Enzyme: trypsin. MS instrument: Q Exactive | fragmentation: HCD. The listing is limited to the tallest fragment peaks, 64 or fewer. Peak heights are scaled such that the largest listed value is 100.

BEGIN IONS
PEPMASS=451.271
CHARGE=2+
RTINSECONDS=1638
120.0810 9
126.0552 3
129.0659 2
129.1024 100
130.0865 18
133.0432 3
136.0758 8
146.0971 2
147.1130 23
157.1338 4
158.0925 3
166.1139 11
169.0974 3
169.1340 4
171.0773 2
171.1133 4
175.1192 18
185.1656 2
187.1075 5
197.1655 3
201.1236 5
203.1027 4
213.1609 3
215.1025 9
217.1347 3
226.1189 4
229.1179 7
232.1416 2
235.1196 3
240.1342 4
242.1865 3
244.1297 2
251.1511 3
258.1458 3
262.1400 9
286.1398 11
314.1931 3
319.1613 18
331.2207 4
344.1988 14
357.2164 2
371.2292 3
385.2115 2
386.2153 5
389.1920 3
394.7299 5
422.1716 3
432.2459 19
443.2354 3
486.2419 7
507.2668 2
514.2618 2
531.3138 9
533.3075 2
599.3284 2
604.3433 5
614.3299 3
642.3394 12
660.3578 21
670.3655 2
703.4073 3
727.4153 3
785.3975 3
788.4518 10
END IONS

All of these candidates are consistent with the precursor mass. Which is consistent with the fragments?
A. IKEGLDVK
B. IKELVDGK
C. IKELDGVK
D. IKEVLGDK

Option D. Matched b and y ions per candidate: 7 for A, 8 for B, 8 for C and 10 for D.

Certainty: firm, 99%
What each peak is: 129.10 -> y1-H2O, 130.09 -> y1-NH3, 147.11 -> y1, 242.19 -> b2, 244.13 -> y2-H2O, 262.14 -> y2, 286.14 -> int(LGD), 319.16 -> y3, 357.22 -> int(KEV), 371.23 -> b3, 385.21 -> int(VLGD), 386.22 -> y7-NH3^2, 394.73 -> y7^2, 432.25 -> y4, 531.31 -> y5, 660.36 -> y6, 788.45 -> y7